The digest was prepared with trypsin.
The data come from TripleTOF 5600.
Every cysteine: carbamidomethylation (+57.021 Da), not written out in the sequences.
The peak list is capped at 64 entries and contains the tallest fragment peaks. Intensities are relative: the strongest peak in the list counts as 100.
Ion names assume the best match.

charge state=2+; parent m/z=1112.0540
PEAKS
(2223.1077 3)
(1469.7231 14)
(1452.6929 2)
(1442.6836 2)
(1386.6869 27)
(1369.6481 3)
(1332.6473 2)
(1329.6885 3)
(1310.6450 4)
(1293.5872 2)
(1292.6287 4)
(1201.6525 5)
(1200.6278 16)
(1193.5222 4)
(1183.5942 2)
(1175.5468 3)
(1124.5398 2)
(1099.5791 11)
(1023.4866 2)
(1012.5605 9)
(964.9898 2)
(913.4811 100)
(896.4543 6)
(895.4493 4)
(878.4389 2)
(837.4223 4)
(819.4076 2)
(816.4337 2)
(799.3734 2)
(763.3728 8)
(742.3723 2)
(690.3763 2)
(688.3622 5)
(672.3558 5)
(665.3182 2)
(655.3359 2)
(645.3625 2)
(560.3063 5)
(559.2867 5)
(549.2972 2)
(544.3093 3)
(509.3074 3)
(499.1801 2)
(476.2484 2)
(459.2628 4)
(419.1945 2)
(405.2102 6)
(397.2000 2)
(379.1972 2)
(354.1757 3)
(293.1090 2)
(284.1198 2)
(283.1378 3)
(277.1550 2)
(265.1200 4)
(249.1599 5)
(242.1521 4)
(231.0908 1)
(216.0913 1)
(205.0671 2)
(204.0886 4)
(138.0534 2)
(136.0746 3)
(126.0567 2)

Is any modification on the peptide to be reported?
Yes, specifically oxidation on M7.

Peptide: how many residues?
It has 20 residues.

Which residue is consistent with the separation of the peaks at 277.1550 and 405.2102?
The spacing comes out at 128.0552. That corresponds to glutamine (Q), residue mass 128.0586.

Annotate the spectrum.
y4 459.2628
y5 +T 560.3063
y6 +Q 688.3622
y7 +Q 816.4337
y8 +P 913.4811
y9 +V 1012.5605
y10 +S 1099.5791
y11 +T 1200.6278
y12 +E 1329.6885
y13 +G 1386.6869
b2 +YL 277.1550
b3 +Q 405.2102
b4 +A 476.2484
b6 +TL 690.3763
b7 +M[+15.9949] 837.4223
b9 +GE 1023.4866
b10 +T 1124.5398
b12 +SV 1310.6450
y8-17 896.4543
y11-17 1183.5942
y13-17 1369.6481
y14-64 1469.7231
y18-18^2 964.9898
b5-18 559.2867
b7-18 819.4076
b12-18 1292.6287
b12-17 1293.5872
a2 249.1599
prec 2223.1077
int. PQQ 354.1757
int. TLM[+15.9949]G 419.1945
imm Y 136.0746

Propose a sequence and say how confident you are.
  YLQATLM[+15.9949]GETSVPQQTNLGR, firm, 99%

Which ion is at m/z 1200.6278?
The peak at m/z 1200.6278 is assigned to y11, which represents the last 11 residues (TSVPQQTNLGR), charge 1+.